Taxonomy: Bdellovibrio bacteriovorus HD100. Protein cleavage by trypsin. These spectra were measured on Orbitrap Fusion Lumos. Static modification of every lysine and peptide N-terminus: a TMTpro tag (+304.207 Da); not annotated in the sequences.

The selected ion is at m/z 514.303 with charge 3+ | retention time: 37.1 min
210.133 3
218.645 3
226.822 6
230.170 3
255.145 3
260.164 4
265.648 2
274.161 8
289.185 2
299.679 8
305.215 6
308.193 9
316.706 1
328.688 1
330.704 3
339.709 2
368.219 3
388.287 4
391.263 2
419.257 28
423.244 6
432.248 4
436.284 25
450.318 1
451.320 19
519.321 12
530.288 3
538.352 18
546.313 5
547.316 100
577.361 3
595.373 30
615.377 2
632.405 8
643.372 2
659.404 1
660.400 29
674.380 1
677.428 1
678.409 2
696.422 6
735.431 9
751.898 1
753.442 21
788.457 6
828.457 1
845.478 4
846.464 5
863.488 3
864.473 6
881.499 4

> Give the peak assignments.
547.32 b2, 595.37 y3, 660.40 b3, 419.26 b1, 753.44 y5, 451.32 y1, 538.35 y2, 519.32 a2, 735.43 y5-18, 632.41 a3, 788.46 b4, 696.42 y4, 305.22 tag ion, 864.47 y6-17, 845.48 b5, 881.50 y6, 432.25 y6-18^2, 368.22 y5-18^2, 863.49 y6-18, 530.29 b2-17, 577.36 y3-18, 289.19 y3-18^2, 678.41 y4-18, 339.71 y4-18^2, 643.37 b3-17, 391.26 a1, 828.46 b5-17

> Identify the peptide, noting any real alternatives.
NQIQGTGSK
Estimated confidence: 0.99

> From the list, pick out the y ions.
y1, y2, y3, y4, y5 and y6.

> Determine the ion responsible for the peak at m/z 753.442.
At m/z 753.442: y5, corresponding to the last 5 residues (GTGSK), charge 1+.